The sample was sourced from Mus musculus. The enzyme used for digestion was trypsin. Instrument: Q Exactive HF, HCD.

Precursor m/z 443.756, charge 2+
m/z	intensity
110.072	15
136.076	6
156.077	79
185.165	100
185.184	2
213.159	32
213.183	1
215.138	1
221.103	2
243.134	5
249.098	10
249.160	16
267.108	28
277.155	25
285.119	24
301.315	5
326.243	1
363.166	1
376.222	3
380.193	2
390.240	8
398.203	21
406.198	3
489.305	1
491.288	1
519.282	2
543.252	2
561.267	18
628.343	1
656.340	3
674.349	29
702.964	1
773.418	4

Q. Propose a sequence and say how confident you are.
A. {"LVLYLEH": "very strong"}

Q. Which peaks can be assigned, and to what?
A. 185.165 a2, 156.077 y1, 213.159 b2, 674.349 y5, 267.108 y2-H2O, 277.155 internal-LY, 285.119 y2, 398.203 y3, 561.267 y4, 249.160 internal-LY-CO, 110.072 imm. H, 390.240 internal-LYL, 136.076 imm. Y, 243.134 internal-LE, 773.418 y6, 406.198 internal-YLE, 376.222 internal-VLY, 656.340 y5-H2O, 380.193 y3-H2O, 519.282 internal-LYLE, 543.252 y4-H2O, 215.138 internal-LE-CO, 326.243 b3, 489.305 b4

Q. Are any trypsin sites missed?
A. None were missed.